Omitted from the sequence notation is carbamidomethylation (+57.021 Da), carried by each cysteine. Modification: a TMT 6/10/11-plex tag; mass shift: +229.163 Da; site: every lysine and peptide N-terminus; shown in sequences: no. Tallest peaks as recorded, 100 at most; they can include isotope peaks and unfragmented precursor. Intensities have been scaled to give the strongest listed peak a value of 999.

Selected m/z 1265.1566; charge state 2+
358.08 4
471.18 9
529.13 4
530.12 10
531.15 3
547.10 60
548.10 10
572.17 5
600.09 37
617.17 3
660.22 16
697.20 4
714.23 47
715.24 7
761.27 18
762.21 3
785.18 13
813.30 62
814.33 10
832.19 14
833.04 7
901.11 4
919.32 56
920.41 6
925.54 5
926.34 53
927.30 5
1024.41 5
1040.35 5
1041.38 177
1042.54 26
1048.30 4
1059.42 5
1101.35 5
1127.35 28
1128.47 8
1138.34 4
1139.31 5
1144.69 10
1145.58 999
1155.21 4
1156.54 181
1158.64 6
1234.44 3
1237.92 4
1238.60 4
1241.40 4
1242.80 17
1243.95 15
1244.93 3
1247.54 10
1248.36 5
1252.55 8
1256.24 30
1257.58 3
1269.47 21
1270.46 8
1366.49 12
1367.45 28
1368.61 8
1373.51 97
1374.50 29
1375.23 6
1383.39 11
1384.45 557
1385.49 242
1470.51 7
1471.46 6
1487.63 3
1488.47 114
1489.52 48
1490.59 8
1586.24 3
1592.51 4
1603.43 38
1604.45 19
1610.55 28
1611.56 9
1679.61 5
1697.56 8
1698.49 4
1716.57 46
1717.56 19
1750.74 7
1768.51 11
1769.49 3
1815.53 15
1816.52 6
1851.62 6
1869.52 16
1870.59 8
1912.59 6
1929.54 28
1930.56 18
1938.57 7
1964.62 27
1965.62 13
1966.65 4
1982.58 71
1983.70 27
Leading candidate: QLENVLDDLDPESATLPAGFR
Est. probability: 99%
Chemical formula: C108[13C]4H178N27[15N]O38
Theoretical neutral mass: 2528.2961 Da
Explained intensity: 89%
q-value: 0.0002
Neutral mass: 2528.299 Da
Stretches of unproven order: Q1-E3, P11-E12, S13-L16, P17-R21
Fragment assignments: 547.10 y5, 548.10 y5 isotope, 600.09 b3, 714.23 b4, 715.24 b4 isotope, 813.30 b5, 919.32 y9, 920.41 y9 isotope, 926.34 b6, 927.30 b6 isotope, 1041.38 b7, 1042.54 b7 isotope, 1127.35 y11-H2O, 1128.47 y11-H2O isotope, 1145.58 y11, 1156.54 b8, 1256.24 prec-H2O++, 1269.47 b9, 1270.46 b9 isotope, 1367.45 b10-NH3, 1368.61 b10-NH3 isotope, 1373.51 y13, 1374.50 y13 isotope, 1384.45 b10, 1385.49 b10 isotope, 1488.47 y14, 1489.52 y14 isotope, 1603.43 y15, 1604.45 y15 isotope, 1610.55 b12, 1611.56 b12 isotope, 1716.57 y16, 1717.56 y16 isotope, 1929.54 y18, 1930.56 y18 isotope, 1964.62 b16-H2O, 1965.62 b16-H2O isotope, 1982.58 b16, 1983.70 b16 isotope

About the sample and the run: Source species: Mus musculus. Protease used: trypsin. For these spectra the fragmentation method was CID. The fragment scans are low resolution (about ±0.5 m/z).